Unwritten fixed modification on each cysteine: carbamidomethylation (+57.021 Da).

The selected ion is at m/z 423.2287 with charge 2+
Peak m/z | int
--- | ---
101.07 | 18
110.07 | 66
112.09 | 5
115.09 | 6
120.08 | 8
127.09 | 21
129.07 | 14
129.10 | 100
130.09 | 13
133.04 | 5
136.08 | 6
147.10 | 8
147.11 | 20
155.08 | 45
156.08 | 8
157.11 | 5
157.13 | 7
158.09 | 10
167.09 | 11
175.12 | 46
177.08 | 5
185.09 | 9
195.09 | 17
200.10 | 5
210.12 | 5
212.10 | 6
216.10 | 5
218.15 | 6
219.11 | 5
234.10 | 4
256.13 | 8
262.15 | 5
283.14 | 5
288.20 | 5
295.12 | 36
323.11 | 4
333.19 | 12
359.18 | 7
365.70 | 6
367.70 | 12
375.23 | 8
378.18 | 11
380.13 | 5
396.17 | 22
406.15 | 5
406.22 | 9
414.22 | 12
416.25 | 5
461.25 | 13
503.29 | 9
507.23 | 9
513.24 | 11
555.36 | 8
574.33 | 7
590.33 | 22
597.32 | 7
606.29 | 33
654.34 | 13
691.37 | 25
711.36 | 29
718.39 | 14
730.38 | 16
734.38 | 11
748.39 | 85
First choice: PGTSQSLR
Assignment confidence: almost certain
Modifications: none
Error: +3.0 ppm
Intensity explained: 35%
Backbone bonds with an ion: 7 of 7
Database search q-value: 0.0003
Source protein: Uncharacterized protein (CHLRE_17g732150v5, A8JFD9)
Residues: 4-11
Taxon: Chlamydomonas reinhardtii
Observed mass: 844.443 Da
Order taken from the database: none
Matched peaks:
immonium Q	101.07
immonium R-NH3	112.09
a2	127.09
b2	155.08
y1-H2O	157.11
y1-NH3	158.09
y1	175.12
b3	256.13
y2	288.20
y7-H2O²⁺	365.70
y3	375.23
precursor-H2O²⁺	414.22
y4	503.29
y5	590.33
y6	691.37
y7-H2O	730.38
y7	748.39

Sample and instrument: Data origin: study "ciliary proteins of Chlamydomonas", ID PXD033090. The origin of the sample is Chlamydomonas reinhardtii. Sample conditions: strain: 21gr (CC-1690, mt+); genotype: wild type; material: cilia. The proteins had been digested by trypsin. Fragmentation: HCD; instrument: Q Exactive HF.